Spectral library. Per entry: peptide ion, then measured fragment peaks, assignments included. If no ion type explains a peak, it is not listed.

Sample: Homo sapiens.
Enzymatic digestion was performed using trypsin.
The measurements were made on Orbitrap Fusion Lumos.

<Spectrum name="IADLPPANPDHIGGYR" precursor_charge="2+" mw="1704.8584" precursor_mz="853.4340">
<peaks>
<pt mz="175.119" intensity="8.9" ion="y1"/>
<pt mz="185.128" intensity="6.8" ion="b2"/>
<pt mz="266.150" intensity="6.0" ion="int(PPA)"/>
<pt mz="300.155" intensity="54.9" ion="b3"/>
<pt mz="397.208" intensity="9.9" ion="int(ADLP)"/>
<pt mz="598.794" intensity="9.2" ion="y11++"/>
<pt mz="599.298" intensity="11.5" ion="y11++ isotope"/>
<pt mz="647.320" intensity="100.0" ion="y12++"/>
<pt mz="702.367" intensity="19.9" ion="y6"/>
<pt mz="914.447" intensity="29.3" ion="y8"/>
<pt mz="1028.489" intensity="7.3" ion="y9"/>
<pt mz="1196.576" intensity="37.0" ion="y11"/>
<pt mz="1293.630" intensity="58.4" ion="y12"/>
</peaks>
</Spectrum>
Match confidence: near certain, 99%

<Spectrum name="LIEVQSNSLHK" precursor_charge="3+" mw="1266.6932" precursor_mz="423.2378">
<peaks>
<pt mz="129.102" intensity="35.2" ion="y1-H2O"/>
<pt mz="130.086" intensity="12.7" ion="y1-NH3"/>
<pt mz="147.113" intensity="27.7" ion="y1"/>
<pt mz="183.113" intensity="44.5" ion="int(SL-H2O)"/>
<pt mz="199.180" intensity="100.0" ion="a2"/>
<pt mz="201.123" intensity="60.6" ion="int(SL)"/>
<pt mz="211.107" intensity="17.3" ion="int(EV-H2O)"/>
<pt mz="215.139" intensity="18.9" ion="int(IE-CO)"/>
<pt mz="227.175" intensity="19.7" ion="b2"/>
<pt mz="228.134" intensity="11.2" ion="int(VQ)"/>
<pt mz="229.119" intensity="8.8" ion="int(EV)"/>
<pt mz="243.134" intensity="30.7" ion="int(IE)"/>
<pt mz="266.161" intensity="18.3" ion="y2-H2O"/>
<pt mz="284.172" intensity="36.9" ion="y2"/>
<pt mz="356.219" intensity="7.6" ion="b3"/>
<pt mz="397.258" intensity="7.8" ion="y3"/>
<pt mz="398.210" intensity="13.0" ion="y7-H2O++"/>
<pt mz="398.705" intensity="24.7" ion="y7-NH3++"/>
<pt mz="484.291" intensity="15.3" ion="y4"/>
<pt mz="512.264" intensity="12.4" ion="y9-H2O++"/>
<pt mz="598.333" intensity="14.2" ion="y5"/>
<pt mz="668.338" intensity="11.5" ion="y6-NH3"/>
<pt mz="685.365" intensity="60.7" ion="y6"/>
<pt mz="795.414" intensity="10.8" ion="y7-H2O"/>
<pt mz="796.401" intensity="36.0" ion="y7-NH3"/>
<pt mz="813.426" intensity="31.9" ion="y7"/>
<pt mz="912.494" intensity="20.2" ion="y8"/>
</peaks>
</Spectrum>
Match confidence: near certain, 99%

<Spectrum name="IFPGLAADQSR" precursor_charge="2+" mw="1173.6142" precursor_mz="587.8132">
<peaks>
<pt mz="120.080" intensity="14.1" ion="imm. F"/>
<pt mz="127.086" intensity="2.4" ion="int(PG-CO)"/>
<pt mz="155.081" intensity="22.2" ion="int(PG)"/>
<pt mz="175.118" intensity="4.8" ion="y1"/>
<pt mz="233.164" intensity="32.0" ion="a2"/>
<pt mz="261.159" intensity="8.1" ion="b2"/>
<pt mz="268.165" intensity="17.9" ion="int(PGL)"/>
<pt mz="339.203" intensity="10.4" ion="int(PGLA)"/>
<pt mz="390.209" intensity="12.7" ion="y3"/>
<pt mz="410.240" intensity="2.5" ion="int(PGLAA)"/>
<pt mz="448.736" intensity="2.2" ion="y9-H2O++"/>
<pt mz="457.738" intensity="100.0" ion="y9++"/>
<pt mz="505.237" intensity="9.6" ion="y4"/>
<pt mz="525.265" intensity="3.3" ion="int(PGLAAD)"/>
<pt mz="531.272" intensity="8.0" ion="y10++"/>
<pt mz="576.273" intensity="28.7" ion="y5"/>
<pt mz="647.311" intensity="42.8" ion="y6"/>
<pt mz="760.394" intensity="19.1" ion="y7"/>
<pt mz="817.415" intensity="46.5" ion="y8"/>
<pt mz="897.437" intensity="2.3" ion="y9-NH3"/>
<pt mz="914.468" intensity="78.5" ion="y9"/>
<pt mz="1061.532" intensity="1.8" ion="y10"/>
</peaks>
</Spectrum>
Match confidence: near certain, 99%

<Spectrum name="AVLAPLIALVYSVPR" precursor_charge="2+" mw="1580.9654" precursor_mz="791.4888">
<peaks>
<pt mz="143.118" intensity="12.6" ion="a2"/>
<pt mz="171.113" intensity="18.7" ion="b2"/>
<pt mz="175.118" intensity="2.1" ion="y1"/>
<pt mz="183.149" intensity="9.1" ion="int(PL-CO)"/>
<pt mz="185.129" intensity="2.5" ion="int(LA)"/>
<pt mz="197.129" intensity="2.0" ion="int(VP)"/>
<pt mz="211.144" intensity="11.6" ion="int(PL)"/>
<pt mz="255.145" intensity="2.6" ion="y2-NH3"/>
<pt mz="272.172" intensity="7.7" ion="y2"/>
<pt mz="282.182" intensity="4.6" ion="int(LAP)"/>
<pt mz="284.197" intensity="39.4" ion="b3"/>
<pt mz="324.229" intensity="6.8" ion="int(PLI)"/>
<pt mz="327.239" intensity="3.8" ion="a4"/>
<pt mz="355.234" intensity="8.1" ion="b4"/>
<pt mz="371.240" intensity="3.9" ion="y3"/>
<pt mz="395.266" intensity="9.9" ion="int(LAPL)"/>
<pt mz="452.288" intensity="1.6" ion="b5"/>
<pt mz="458.273" intensity="5.1" ion="y4"/>
<pt mz="508.350" intensity="4.9" ion="int(PLIAL)"/>
<pt mz="565.371" intensity="3.3" ion="b6"/>
<pt mz="607.421" intensity="3.9" ion="int(PLIALV)"/>
<pt mz="614.375" intensity="4.1" ion="y11++"/>
<pt mz="621.336" intensity="12.2" ion="y5"/>
<pt mz="678.455" intensity="2.7" ion="b7"/>
<pt mz="720.405" intensity="14.4" ion="y6"/>
<pt mz="833.489" intensity="16.9" ion="y7"/>
<pt mz="904.526" intensity="33.7" ion="y8"/>
<pt mz="1017.609" intensity="21.1" ion="y9"/>
<pt mz="1130.690" intensity="7.0" ion="y10"/>
<pt mz="1227.745" intensity="100.0" ion="y11"/>
<pt mz="1298.781" intensity="12.2" ion="y12"/>
<pt mz="1411.867" intensity="4.1" ion="y13"/>
</peaks>
</Spectrum>
Match confidence: near certain, 99%